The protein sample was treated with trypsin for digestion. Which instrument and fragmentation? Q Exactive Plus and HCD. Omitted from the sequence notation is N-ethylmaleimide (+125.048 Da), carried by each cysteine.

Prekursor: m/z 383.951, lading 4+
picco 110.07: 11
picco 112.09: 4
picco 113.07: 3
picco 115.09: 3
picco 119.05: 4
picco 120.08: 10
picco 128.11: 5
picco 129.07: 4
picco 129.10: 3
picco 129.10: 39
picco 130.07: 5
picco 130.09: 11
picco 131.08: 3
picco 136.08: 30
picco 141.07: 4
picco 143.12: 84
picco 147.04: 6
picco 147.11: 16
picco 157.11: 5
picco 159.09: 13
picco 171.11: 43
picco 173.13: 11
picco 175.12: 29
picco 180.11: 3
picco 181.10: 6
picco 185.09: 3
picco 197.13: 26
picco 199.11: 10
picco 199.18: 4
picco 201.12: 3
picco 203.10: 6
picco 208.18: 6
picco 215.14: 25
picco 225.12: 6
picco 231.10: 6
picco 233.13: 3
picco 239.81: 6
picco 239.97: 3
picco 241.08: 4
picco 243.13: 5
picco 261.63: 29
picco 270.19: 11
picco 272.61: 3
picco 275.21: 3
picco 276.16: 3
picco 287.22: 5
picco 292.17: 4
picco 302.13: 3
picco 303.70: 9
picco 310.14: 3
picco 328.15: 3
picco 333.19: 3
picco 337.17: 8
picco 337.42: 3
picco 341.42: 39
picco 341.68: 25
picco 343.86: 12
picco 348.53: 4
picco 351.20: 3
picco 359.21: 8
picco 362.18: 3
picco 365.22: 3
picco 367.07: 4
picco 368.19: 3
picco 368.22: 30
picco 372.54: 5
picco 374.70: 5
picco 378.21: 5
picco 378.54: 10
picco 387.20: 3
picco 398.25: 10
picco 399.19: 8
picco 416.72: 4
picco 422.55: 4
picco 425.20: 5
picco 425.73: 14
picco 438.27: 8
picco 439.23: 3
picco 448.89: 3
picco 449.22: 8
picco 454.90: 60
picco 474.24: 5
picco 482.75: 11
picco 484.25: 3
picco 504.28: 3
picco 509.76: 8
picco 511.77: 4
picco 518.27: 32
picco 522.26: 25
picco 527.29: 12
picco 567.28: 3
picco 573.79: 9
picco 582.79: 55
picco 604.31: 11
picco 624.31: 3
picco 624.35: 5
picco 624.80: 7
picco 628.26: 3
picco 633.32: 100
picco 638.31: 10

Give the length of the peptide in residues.
The peptide is 13 residues long.

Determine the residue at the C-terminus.
R, that is, arginine.

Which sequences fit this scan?
AVPTEANDEKFRR
Chance of being right: 0.99

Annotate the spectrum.
175.12 [y1], 303.70 [y4(2+)], 368.22 [y5(2+)], 425.73 [y6(2+)], 482.75 [y7(2+)], 518.27 [y8(2+)], 582.79 [y9(2+)], 633.32 [y10(2+)], 422.55 [y10(3+)], 454.90 [y11(3+)], 341.42 [y11(4+)], 171.11 [b2], 157.11 [y1-18], 359.21 [y5-18(2+)], 416.72 [y6-18(2+)], 474.24 [y7-17(2+)], 509.76 [y8-17(2+)], 573.79 [y9-18(2+)], 624.31 [y10-18(2+)], 624.80 [y10-17(2+)], 351.20 [b4-18], 143.12 [a2], 181.10 [int PT-18], 197.13 [int VP], 199.11 [int PT], 203.10 [int TE-28], 231.10 [int TE], 302.13 [int TEA], 310.14 [int PTE-18], 328.15 [int PTE], 399.19 [int PTEA], 628.26 [int PTEAND], 112.09 [R-17 immonium], 120.08 [F immonium], 341.68 [y11(4+) isotope]
Likely interfering peptide: RLQEWYKK (3+, m/z 384.22): 147.11 [y1], 270.19 [b2], 275.21 [y2], 398.25 [b3], 438.27 [y3], 527.29 [b4], 624.35 [y4]